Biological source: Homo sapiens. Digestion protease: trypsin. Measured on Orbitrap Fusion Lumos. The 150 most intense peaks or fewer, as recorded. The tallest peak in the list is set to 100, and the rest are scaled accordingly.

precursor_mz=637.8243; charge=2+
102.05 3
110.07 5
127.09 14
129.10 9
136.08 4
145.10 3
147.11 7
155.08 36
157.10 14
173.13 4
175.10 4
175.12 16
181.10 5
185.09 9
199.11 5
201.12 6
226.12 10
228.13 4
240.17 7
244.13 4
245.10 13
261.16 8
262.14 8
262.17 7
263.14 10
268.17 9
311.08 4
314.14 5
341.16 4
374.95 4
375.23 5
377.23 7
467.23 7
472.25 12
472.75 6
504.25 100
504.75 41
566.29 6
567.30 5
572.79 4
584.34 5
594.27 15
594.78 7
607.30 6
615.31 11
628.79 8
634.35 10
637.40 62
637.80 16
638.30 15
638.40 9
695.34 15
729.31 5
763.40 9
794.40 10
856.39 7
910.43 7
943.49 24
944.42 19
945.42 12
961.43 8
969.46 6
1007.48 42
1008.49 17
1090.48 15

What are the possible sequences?
  GPIPM[+15.9949]EGLTTSR | 0.99

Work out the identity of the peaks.
102.05 (immonium E), 127.09 (a2), 155.08 (b2), 175.12 (y1), 240.17 (a3), 245.10 (int. PM[+15.9949]), 268.17 (b3), 472.25 (y9-64^2), 472.75 (y9-64^2 M+1), 504.25 (y9^2), 504.75 (y9^2 M+1), 634.35 (y6), 763.40 (y7), 910.43 (y8), 943.49 (y9-64), 1007.48 (y9), 1008.49 (y9 M+1)

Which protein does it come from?
Stabilizer of axonemal microtubules 1 (SAXO1, Q8IYX7), residues 62 to 73.

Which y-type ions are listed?
y1, y6, y7, y8 and y9.

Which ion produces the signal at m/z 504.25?
The peak at m/z 504.25 belongs to y9^2, i.e. the last 9 residues (PMEGLTTSR), charge 2+.

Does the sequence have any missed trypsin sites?
None present.